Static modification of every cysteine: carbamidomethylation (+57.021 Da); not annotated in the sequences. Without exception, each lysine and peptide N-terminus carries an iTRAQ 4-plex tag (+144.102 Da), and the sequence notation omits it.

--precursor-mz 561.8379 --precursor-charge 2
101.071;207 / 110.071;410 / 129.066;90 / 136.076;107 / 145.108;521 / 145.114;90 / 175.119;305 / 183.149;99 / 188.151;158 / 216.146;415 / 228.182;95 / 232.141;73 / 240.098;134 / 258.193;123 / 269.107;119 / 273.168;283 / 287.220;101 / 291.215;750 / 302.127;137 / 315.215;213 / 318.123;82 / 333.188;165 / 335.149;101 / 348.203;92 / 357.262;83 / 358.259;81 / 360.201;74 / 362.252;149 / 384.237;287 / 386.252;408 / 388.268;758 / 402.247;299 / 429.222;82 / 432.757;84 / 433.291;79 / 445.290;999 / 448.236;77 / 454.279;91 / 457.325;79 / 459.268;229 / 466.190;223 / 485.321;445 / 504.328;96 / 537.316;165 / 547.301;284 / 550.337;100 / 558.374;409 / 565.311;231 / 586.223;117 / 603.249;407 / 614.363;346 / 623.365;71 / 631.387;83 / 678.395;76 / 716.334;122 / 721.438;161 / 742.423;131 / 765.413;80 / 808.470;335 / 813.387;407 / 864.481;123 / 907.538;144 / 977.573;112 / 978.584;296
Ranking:
- AVSYLGPK (strong, 90%)
Chemical formula: C47[13C]6H87N11[15N]2O13; Precursor error: -6.7 ppm; Explained intensity: 47%; Bond coverage: 7 of 7; Source protein: Copper transport protein ATOX1 (Atox1, O08997); Residues: 61-68; Species: Mus musculus; Order taken from the database: none
Annotated peaks:
101.071;207 <unassigned> / 110.071;410 <unassigned> / 129.066;90 <unassigned> / 136.076;107 <imm. Y> / 145.108;521 <intact tag> / 145.114;90 <unassigned> / 175.119;305 <unassigned> / 183.149;99 <unassigned> / 188.151;158 <a1> / 216.146;415 <b1> / 228.182;95 <unassigned> / 232.141;73 <unassigned> / 240.098;134 <unassigned> / 258.193;123 <unassigned> / 269.107;119 <unassigned> / 273.168;283 <unassigned> / 287.220;101 <a2> / 291.215;750 <y1> / 302.127;137 <unassigned> / 315.215;213 <b2> / 318.123;82 <unassigned> / 333.188;165 <unassigned> / 335.149;101 <unassigned> / 348.203;92 <unassigned> / 357.262;83 <unassigned> / 358.259;81 <unassigned> / 360.201;74 <unassigned> / 362.252;149 <unassigned> / 384.237;287 <b3-H2O> / 386.252;408 <unassigned> / 388.268;758 <y2> / 402.247;299 <b3> / 429.222;82 <unassigned> / 432.757;84 <unassigned> / 433.291;79 <unassigned> / 445.290;999 <y3> / 448.236;77 <unassigned> / 454.279;91 <unassigned> / 457.325;79 <unassigned> / 459.268;229 <unassigned> / 466.190;223 <unassigned> / 485.321;445 <unassigned> / 504.328;96 <unassigned> / 537.316;165 <a4> / 547.301;284 <b4-H2O> / 550.337;100 <unassigned> / 558.374;409 <y4> / 565.311;231 <b4> / 586.223;117 <unassigned> / 603.249;407 <unassigned> / 614.363;346 <unassigned> / 623.365;71 <unassigned> / 631.387;83 <unassigned> / 678.395;76 <b5> / 716.334;122 <unassigned> / 721.438;161 <y5> / 742.423;131 <unassigned> / 765.413;80 <unassigned> / 808.470;335 <y6> / 813.387;407 <unassigned> / 864.481;123 <unassigned> / 907.538;144 <y7> / 977.573;112 <unassigned> / 978.584;296 <unassigned>

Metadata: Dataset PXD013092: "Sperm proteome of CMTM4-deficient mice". The sample under study is from Mus musculus. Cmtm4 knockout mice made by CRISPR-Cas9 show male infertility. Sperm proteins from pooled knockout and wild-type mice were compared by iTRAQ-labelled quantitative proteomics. Sample details: material: sperm; itraq mix: Cmtm4 knockout and wild type. Proteins were subjected to digestion with trypsin. Measured on Q Exactive.